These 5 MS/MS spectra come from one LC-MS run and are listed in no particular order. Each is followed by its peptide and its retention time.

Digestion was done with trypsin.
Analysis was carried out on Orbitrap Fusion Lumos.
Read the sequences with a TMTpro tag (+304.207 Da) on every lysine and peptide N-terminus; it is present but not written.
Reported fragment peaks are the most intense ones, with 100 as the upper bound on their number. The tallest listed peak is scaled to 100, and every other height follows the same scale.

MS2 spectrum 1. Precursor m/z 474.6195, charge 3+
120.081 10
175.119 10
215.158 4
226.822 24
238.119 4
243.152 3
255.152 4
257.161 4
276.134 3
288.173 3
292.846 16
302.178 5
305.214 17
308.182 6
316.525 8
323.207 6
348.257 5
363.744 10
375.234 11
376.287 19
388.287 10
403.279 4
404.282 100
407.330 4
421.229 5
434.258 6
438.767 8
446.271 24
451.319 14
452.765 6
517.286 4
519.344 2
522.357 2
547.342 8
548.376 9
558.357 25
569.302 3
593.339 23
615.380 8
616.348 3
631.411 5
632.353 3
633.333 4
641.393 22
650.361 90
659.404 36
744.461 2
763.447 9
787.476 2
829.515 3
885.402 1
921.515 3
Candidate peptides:
1. VPGTIGFATVR [confident]
Peak labels: 120.081: F immonium; 175.119: y1; 257.161: y2-NH3; 276.134: int(GFA); 305.214: tag ion; 375.234: y3; 376.287: a1; 404.282: b1; 446.271: y4; 558.357: b3; 593.339: y5; 631.411: a4; 632.353: y6-H2O; 633.333: y6-NH3; 641.393: b4-H2O; 650.361: y6; 659.404: b4; 763.447: y7; 829.515: b6; 921.515: y9
RT: 69.6 min

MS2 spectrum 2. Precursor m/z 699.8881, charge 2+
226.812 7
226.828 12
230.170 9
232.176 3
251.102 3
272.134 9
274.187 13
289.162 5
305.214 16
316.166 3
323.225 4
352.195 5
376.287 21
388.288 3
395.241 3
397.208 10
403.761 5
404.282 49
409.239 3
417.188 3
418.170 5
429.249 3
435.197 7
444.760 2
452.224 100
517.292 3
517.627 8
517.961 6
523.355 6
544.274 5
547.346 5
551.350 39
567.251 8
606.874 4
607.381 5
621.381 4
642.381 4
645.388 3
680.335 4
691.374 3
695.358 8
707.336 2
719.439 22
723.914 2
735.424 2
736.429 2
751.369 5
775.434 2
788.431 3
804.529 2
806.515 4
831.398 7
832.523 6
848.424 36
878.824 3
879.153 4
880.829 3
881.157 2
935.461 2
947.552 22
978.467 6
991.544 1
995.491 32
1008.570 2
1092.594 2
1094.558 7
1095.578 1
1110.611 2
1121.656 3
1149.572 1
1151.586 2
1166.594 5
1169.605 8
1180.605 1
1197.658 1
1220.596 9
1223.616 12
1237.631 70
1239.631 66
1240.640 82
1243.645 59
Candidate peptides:
1. VFPAIDYNR [confident]
Peak labels: 272.134: y2-NH3; 289.162: y2; 305.214: tag ion; 316.166: int(FPA); 376.287: a1; 397.208: int(PAID); 404.282: b1; 429.249: int(FPAI); 435.197: y3-NH3; 452.224: y3; 523.355: a2; 551.350: b2; 567.251: y4; 680.335: y5; 691.374: p-NH3++; 719.439: b4; 751.369: y6; 804.529: a5; 831.398: y7-NH3; 832.523: b5; 848.424: y7; 947.552: b6; 978.467: y8-NH3; 995.491: y8; 1092.594: b7-H2O; 1110.611: b7
RT: 70.0 min

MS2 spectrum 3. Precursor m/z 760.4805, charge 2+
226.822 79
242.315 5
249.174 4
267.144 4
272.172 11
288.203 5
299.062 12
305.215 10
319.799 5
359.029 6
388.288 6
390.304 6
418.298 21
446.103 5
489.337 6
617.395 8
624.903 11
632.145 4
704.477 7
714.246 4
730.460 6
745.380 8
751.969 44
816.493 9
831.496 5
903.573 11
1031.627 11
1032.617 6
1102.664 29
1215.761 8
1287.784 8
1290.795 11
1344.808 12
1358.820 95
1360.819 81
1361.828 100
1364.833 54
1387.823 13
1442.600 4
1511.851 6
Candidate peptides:
1. LAQAQKPR [confident]
Peak labels: 272.172: y2; 305.215: tag ion; 390.304: a1; 418.298: b1; 489.337: b2; 617.395: b3; 624.903: b6++; 704.477: y3; 751.969: p-NH3++; 816.493: b5; 903.573: y5; 1031.627: y6; 1102.664: y7
RT: 40.8 min

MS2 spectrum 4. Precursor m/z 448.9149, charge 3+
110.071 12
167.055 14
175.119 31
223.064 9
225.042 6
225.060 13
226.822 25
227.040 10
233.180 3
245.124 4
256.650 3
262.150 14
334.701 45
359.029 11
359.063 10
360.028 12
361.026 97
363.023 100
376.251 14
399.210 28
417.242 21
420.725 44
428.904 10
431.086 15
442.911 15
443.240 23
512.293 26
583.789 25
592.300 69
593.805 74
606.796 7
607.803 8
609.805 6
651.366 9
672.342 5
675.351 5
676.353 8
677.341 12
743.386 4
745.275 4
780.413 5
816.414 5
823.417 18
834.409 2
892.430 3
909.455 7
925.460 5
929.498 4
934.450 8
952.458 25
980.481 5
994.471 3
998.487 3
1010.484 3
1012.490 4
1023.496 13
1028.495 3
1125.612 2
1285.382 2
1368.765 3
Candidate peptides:
1. AEGDRLHSR [confident]
Peak labels: 110.071: H immonium; 175.119: y1; 245.124: y2-NH3; 256.650: y4++; 262.150: y2; 334.701: y5++; 376.251: b1; 399.210: y3; 420.725: y7++; 442.911: p-H2O+++; 443.240: p-NH3+++; 512.293: y4; 651.366: y5-NH3; 677.341: b4; 816.414: b5-NH3; 823.417: y7-NH3; 929.498: b6-NH3; 952.458: y8-NH3
RT: 21.5 min

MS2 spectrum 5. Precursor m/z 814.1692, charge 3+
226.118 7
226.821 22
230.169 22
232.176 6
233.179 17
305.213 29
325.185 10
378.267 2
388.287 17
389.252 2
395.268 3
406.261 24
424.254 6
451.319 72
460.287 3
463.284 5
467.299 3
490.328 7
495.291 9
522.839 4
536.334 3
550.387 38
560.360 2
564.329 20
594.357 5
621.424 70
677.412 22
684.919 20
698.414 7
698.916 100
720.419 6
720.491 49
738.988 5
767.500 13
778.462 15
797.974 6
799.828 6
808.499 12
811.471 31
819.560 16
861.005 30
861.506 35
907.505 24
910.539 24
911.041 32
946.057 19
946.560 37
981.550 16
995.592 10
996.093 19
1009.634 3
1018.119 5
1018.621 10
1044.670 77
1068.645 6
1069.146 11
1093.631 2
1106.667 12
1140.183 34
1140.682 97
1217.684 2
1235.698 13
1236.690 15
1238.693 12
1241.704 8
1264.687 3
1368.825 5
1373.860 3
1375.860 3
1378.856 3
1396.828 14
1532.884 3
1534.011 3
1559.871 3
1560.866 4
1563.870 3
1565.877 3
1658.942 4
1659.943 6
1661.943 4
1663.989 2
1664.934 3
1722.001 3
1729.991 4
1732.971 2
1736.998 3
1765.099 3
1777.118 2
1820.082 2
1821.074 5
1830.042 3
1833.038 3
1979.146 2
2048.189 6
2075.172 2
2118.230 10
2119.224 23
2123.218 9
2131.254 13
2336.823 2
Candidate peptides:
1. TGTLTEGKPQVVAVK [confident]
Peak labels: 226.118: int(PQ); 305.213: tag ion; 325.185: int(PQV); 378.267: a1; 406.261: b1; 424.254: int(PQVV); 451.319: y1; 463.284: b2; 490.328: int(GK); 495.291: int(PQVVA); 522.839: y7++; 536.334: a3; 550.387: y2; 564.329: b3; 594.357: int(PQVVAV); 621.424: y3; 677.412: b4; 698.916: b8++; 720.419: int(TEGK); 720.491: y4; 738.988: y8++; 767.500: y9++; 778.462: b5; 808.499: p-NH3+++; 811.471: b10++; 819.560: y5; 861.005: b11++; 861.506: b11++ isotope; 907.505: b6; 910.539: b12++; 911.041: b12++ isotope; 946.057: b13++; 946.560: b13++ isotope; 995.592: b14++; 996.093: b14++ isotope; 1018.119: y14++; 1018.621: y14++ isotope; 1044.670: y7; 1368.825: a8; 1396.828: b8; 1820.082: b12; 1821.074: b12 isotope
RT: 61.6 min